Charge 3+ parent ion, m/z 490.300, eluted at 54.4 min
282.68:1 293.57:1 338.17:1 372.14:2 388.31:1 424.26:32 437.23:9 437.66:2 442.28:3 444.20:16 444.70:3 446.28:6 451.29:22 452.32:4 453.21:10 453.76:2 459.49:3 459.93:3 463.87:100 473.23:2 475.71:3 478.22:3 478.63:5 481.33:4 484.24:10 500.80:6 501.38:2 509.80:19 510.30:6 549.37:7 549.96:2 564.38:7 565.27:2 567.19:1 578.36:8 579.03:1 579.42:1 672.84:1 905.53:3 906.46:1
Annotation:
451.29 → y1
564.38 → y2
446.28 → y5²⁺
578.36 → b3
905.53 → b6
453.21 → b6²⁺
509.80 → b7²⁺
437.23 → y5-H2O²⁺
444.20 → b6-H2O²⁺
500.80 → b7-H2O²⁺
484.24 → precursor-H2O³⁺
452.32 → y1 isotope
565.27 → y2 isotope
906.46 → b6 isotope
Likeliest peptide: [TMTpro]-TTAPTELK[TMTpro] (95%)
Modifications: a TMTpro tag on the N-terminus and a TMTpro tag on K8
Calculated mass: 1467.8794 Da
Protein: Peptidase M20 domain-containing protein 2 (KY5_3422c, A0A291Q9G8)
Location: 4-11

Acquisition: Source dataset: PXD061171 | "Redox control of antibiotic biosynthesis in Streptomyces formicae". Species of origin: Streptomyces formicae. Proteins were proteolysed with trypsin. Spectra were acquired by CID fragmentation; the instrument was Orbitrap Eclipse. Fragment tolerance: 0.5 m/z.